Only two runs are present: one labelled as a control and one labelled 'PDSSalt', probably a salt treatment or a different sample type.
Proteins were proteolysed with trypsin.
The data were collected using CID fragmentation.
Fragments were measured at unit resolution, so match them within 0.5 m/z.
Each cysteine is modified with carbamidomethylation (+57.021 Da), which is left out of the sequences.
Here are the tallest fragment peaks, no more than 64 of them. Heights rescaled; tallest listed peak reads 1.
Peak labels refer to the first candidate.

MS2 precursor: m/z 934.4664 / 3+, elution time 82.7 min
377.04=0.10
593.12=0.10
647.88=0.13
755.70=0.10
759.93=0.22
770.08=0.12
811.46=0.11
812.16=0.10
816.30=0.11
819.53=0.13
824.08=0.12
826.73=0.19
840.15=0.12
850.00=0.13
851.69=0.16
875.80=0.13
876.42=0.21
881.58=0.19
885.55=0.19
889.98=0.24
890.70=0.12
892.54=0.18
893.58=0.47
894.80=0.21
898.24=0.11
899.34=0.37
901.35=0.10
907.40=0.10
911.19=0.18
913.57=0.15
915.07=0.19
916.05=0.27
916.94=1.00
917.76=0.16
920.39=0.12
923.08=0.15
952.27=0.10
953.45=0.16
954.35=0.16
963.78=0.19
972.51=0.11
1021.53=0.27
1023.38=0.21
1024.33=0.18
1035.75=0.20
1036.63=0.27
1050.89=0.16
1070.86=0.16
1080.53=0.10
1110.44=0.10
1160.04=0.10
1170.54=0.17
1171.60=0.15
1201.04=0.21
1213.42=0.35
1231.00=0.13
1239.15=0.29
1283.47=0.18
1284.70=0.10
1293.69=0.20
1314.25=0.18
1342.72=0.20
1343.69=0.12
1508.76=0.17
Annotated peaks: y3 377.04; y8 876.42; y9 1023.38; y10 1170.54; y11 1283.47; y14 1508.76; y15²⁺ 811.46; y20²⁺ 1110.44; y22²⁺ 1239.15; b8 972.51; b11 1293.69; b14²⁺ 759.93; b15²⁺ 816.30; b16²⁺ 889.98; b17²⁺ 963.78; b19²⁺ 1070.86; b22²⁺ 1213.42; b24²⁺ 1314.25; y10 isotope 1171.60
First choice: NPLQEYQVAHIPGALFFDVDGISDR - confident, 99%
Formula: C127H189N33O39
Calculated monoisotopic mass: 2800.3820 Da
Precursor error: -1.7 ppm
Bond coverage: 12 of 24
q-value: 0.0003